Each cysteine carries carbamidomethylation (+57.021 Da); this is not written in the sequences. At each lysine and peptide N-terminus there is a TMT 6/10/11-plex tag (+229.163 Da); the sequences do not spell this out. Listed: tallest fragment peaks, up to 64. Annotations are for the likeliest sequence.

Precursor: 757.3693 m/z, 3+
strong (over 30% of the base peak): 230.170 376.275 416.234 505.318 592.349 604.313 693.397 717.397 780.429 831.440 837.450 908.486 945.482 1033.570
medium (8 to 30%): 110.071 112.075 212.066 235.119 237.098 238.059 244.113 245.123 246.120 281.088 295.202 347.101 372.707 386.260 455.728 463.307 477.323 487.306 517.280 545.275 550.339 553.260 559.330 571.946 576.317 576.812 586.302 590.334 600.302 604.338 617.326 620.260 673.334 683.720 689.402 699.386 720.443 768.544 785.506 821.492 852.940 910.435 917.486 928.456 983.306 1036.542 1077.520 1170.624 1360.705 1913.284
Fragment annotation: [(376.275, "y1 +K"), (505.318, "y2 +E"), (592.349, "y3 +S"), (693.397, "y4 +T"), (780.429, "y5 +S"), (837.450, "y6 +G"), (908.486, "y7 +A"), (1036.542, "y9 +GA"), (416.234, "b2 +AD"), (517.280, "b3 +T"), (604.313, "b4 +S"), (717.397, "b5 +L"), (831.440, "b6 +N"), (945.482, "b7 +N"), (487.306, "y2-H2O"), (586.302, "b4-H2O"), (699.386, "b5-H2O"), (928.456, "b7-NH3"), (576.317, "a4"), (689.402, "a5"), (917.486, "a7"), (347.101, "int(CEG)"), (230.170, "tag ion")]
Proposed sequence: ADTSLNNCEGAAGSTSEK
Probability: 99%
Modifications: only the fixed ones | Elemental formula: C85[13C]8H154N24[15N]2O37S | Precursor mass error: -1.6 ppm | Share of listed intensity explained: 63% | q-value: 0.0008 | Organism: Homo sapiens | Precursor neutral mass: 2269.086 Da

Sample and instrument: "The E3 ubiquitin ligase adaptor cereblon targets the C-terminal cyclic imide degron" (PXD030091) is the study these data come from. The study covers Homo sapiens and Bos taurus. Conditions of this sample: strain: MM.1S; material: cells. Enzyme: trypsin. Peptides were fragmented with HCD and the spectra were recorded on Orbitrap Fusion Lumos.